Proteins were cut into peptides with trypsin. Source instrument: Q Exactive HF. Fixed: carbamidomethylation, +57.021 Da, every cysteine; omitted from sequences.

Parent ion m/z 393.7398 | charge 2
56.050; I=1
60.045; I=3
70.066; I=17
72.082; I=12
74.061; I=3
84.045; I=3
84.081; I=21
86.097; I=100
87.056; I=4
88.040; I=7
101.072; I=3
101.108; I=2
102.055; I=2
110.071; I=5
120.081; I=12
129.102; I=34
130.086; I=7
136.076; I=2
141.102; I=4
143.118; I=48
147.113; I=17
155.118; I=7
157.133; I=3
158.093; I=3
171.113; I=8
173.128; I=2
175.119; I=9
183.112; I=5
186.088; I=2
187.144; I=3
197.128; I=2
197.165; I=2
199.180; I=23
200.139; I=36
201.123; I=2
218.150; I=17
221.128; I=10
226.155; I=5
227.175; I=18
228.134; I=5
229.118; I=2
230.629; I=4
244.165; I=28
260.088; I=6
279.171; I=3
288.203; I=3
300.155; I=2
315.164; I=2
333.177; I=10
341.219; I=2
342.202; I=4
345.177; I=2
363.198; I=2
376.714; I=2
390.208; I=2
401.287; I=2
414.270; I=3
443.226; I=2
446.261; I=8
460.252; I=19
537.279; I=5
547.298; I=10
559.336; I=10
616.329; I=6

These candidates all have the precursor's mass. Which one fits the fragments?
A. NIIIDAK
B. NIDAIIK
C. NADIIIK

Answer: A, NIIIDAK. Tally of matched b and y ions: 6 for A, 3 for B and 2 for C.

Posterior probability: 95%
What each peak is: y1 +K at 147.113 | y2 +A at 218.150 | y3 +D at 333.177 | y4 +I at 446.261 | b2 +NI at 228.134 | b3 +I at 341.219 | y1-H2O at 129.102 | y1-NH3 at 130.086 | y2-NH3 at 201.123 | y3-H2O at 315.164 | a1 at 87.056 | a2 at 200.139 | IDA internal at 300.155 | IID internal at 342.202 | immonium K-NH3 at 84.081 | immonium L/I at 86.097 | immonium D at 88.040 | immonium K at 101.108